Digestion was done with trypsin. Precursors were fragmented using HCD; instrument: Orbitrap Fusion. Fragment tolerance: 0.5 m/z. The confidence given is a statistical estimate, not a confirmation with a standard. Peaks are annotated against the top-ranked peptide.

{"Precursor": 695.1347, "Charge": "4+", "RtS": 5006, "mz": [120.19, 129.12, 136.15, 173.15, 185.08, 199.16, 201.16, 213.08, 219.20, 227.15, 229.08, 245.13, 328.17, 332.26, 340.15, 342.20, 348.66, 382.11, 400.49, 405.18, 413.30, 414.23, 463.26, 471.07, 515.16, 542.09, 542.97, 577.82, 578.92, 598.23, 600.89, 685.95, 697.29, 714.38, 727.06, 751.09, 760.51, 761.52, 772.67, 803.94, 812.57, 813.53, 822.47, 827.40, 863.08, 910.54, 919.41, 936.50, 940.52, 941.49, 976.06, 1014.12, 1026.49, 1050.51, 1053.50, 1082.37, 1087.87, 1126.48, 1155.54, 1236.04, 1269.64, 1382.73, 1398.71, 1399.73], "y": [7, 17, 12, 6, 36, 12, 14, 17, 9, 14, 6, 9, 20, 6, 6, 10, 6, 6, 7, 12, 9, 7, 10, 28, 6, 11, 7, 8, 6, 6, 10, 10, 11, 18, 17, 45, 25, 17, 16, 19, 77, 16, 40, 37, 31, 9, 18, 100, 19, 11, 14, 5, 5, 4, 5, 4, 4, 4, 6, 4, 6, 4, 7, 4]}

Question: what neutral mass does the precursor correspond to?
Using (m/z − 1.00728) × 4, the mass is 2776.510 Da.

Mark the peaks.
332.26	y3
1026.49	y9
1155.54	y10
1269.64	y11
1398.71	y12
812.57	y14++
542.09	y14+++
863.08	y15++
919.41	y16++
976.06	y17++
714.38	b7
827.40	b8
940.52	b9
1053.50	b10
577.82	b11++
910.54	y16-H2O++
697.29	b7-NH3
471.07	b4 or b9++
120.19	imm(F)
941.49	b9 iso1
1399.73	y12 iso1

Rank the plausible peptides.
RVTNVGSLLLTPQENESLFSFLGKK
Chance of being right: 99%
Runners-up: nothing close